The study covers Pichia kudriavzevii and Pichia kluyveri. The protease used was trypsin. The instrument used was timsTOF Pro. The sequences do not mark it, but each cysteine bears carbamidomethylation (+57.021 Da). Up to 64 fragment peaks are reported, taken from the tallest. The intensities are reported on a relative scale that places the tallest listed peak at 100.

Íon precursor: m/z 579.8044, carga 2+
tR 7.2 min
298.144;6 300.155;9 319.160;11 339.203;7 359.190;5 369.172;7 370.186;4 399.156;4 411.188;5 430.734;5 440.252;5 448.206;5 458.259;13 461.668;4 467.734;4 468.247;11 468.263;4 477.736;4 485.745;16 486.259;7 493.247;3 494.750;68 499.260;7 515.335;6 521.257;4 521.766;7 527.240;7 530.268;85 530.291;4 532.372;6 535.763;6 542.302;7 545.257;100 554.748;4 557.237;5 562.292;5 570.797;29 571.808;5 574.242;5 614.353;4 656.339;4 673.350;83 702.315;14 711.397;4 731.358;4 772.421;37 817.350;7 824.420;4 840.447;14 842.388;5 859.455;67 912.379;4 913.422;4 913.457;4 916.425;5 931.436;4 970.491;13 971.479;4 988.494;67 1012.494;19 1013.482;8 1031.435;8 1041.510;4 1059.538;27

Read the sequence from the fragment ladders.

The precursor ion at m/z 579.8044 carries charge 2+, so its neutral mass is 1157.594 Da.

Take water plus a proton (19.018) as the start and read the y series from the C-terminus:
y 319.160: +300.142 = a mass that would fit H + Y, or N + W
y 448.206: +129.046 = E
y 545.257: +97.051 = P
y 673.350: +128.093 = K
y 772.421: +99.071 = V
y 859.455: +87.034 = S
y 988.494: +129.039 = E
y 1059.538: +71.044 = A
Difference between MH+ and the last y ion: 99.06 = V

Reading the b ions from the N-terminus, with a proton (1.007) as the start:
b 300.155: +299.148 = a mass that would fit L/I + W
b 486.259: +186.104 = a mass that would fit S + V
b 614.353: +128.094 = K
b 711.397: +97.044 = P
b 840.447: +129.050 = E
b 1012.494: +172.047 = a mass that would fit D + G
The last b ion falls 128.10 short of MH+ minus water, which corresponds to K

What the steps support is VAESVKPE{172.047}K; they leave the rest open.

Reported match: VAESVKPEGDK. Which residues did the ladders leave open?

The gap of 172.047 is GD, calculated 172.048.
The whole peptide comes to 1157.593 Da, against 1157.594 measured.

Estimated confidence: very strong, 99%
Explained peaks: y(5) (545.257) | y(10)²⁺ (530.268) | y(6) (673.350) | y(9)²⁺ (494.750) | y(8) (859.455) | y(9) (988.494) | y(7) (772.421) | p-H2O²⁺ (570.797) | y(10) (1059.538) | b(10) (1012.494) | y(9)-H2O²⁺ (485.745) | b(8) (840.447) | y(9)-H2O (970.491) | a(5) (458.259) | b(5)-H2O (468.247) | y(3) (319.160) | b(3) (300.155) | y(5)-H2O (527.240) | b(4)-H2O (369.172) | b(5) (486.259) | y(4) (448.206) | b(7) (711.397) | y(10)-H2O (1041.510) | y(10)-H2O²⁺ (521.257) | y(9)-NH3 (971.479) | b(6) (614.353)